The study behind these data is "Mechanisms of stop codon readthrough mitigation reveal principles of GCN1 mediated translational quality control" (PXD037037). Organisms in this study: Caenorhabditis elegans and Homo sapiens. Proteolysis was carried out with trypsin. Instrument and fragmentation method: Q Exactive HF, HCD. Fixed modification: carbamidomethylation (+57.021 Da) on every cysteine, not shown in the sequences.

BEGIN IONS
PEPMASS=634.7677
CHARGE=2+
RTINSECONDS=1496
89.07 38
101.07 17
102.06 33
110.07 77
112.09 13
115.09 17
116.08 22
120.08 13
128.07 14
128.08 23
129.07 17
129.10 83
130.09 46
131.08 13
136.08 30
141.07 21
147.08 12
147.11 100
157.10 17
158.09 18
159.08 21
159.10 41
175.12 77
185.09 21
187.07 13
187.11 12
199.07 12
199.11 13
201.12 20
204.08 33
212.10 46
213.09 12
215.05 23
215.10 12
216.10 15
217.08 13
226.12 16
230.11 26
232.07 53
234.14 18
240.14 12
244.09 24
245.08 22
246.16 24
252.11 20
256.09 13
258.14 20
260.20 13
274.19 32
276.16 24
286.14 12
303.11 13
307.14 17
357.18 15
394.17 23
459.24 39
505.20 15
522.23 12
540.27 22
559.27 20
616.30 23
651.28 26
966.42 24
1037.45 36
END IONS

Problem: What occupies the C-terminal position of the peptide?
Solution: Lysine, K.

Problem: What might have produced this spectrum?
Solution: ACASDIEQSCK
Estimated probability: 99%
Competing matches: none

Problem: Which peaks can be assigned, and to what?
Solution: Q immonium = 101.07 | E immonium = 102.06 | y1-H2O = 129.10 | y1-NH3 = 130.09 | y1 = 147.11 | a2 = 204.08 | b2 = 232.07 | b3 = 303.11 | y2 = 307.14 | y3 = 394.17 | y4-NH3 = 505.20 | y4 = 522.23 | y5 = 651.28 | y8 = 966.42 | y9 = 1037.45